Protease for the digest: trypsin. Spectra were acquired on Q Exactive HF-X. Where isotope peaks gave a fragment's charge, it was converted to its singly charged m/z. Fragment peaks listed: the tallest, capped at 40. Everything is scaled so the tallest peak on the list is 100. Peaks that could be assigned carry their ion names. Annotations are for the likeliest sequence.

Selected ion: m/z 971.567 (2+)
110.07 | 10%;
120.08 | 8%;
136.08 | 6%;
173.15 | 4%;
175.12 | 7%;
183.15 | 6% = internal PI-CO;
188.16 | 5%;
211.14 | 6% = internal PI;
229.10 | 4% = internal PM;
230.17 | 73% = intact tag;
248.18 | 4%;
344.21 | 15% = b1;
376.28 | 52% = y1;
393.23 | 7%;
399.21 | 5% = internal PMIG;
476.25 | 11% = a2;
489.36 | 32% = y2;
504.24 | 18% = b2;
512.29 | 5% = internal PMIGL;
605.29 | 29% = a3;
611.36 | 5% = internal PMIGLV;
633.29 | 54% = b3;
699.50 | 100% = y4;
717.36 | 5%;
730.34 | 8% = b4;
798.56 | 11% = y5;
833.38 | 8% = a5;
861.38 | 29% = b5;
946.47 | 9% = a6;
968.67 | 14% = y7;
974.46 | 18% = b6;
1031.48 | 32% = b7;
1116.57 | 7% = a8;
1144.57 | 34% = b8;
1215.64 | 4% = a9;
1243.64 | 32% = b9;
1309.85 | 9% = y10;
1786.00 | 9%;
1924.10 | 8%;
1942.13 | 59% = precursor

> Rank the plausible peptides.
(tmt)-NC(cam)EPMIGLVPILK(tmt)
Conf.: 0.99

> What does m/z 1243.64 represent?
m/z 1243.64 represents b9, namely the first 9 residues (NCEPMIGLV), charge 1+.

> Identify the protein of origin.
Small ribosomal subunit protein uS7m (MRPS7, Q9Y2R9), residues 151 to 163.

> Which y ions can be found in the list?
y1, y2, y4, y5, y7 and y10.